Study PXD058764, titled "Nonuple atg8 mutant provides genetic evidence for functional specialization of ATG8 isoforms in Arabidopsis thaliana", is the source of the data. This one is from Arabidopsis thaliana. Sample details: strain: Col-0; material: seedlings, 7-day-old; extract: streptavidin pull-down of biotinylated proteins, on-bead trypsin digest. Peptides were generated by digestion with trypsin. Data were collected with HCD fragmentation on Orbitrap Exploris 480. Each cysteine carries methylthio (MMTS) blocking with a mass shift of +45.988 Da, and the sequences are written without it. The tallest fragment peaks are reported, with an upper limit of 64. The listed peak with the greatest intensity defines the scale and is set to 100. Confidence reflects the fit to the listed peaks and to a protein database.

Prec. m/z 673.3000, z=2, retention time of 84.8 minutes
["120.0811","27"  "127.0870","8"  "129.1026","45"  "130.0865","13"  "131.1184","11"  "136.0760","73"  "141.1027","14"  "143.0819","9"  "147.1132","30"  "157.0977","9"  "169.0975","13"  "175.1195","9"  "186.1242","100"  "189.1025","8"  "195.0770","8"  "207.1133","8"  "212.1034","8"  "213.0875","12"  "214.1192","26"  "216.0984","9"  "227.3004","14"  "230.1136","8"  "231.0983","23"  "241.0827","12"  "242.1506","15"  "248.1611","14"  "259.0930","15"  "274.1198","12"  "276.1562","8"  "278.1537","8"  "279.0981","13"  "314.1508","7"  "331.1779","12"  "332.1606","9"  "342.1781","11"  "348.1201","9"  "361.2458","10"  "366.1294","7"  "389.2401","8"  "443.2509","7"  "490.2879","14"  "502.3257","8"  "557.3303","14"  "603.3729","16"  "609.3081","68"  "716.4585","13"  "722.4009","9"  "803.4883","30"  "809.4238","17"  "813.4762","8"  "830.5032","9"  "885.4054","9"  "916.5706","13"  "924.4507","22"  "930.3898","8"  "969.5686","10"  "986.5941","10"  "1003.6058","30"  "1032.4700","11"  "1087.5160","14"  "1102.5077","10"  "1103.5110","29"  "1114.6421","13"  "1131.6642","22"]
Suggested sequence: EEYDSLPSFMK (prob. 99%)
Theoretical neutral mass: 1344.5908 Da
Precursor error: -4.0 ppm
Cleavages seen: 6 of 10
Fragment annotation:
120.0811: imm. F
129.1026: y1-H2O
130.0865: y1-NH3
136.0760: imm. Y
147.1132: y1
231.0983: a2
241.0827: b2-H2O
259.0930: b2
278.1537: y2
314.1508: internal-PSF-H2O
332.1606: internal-PSF
348.1201: internal-YDS-H2O
366.1294: internal-YDS
609.3081: y5
809.4238: y7
924.4507: y8
1087.5160: y9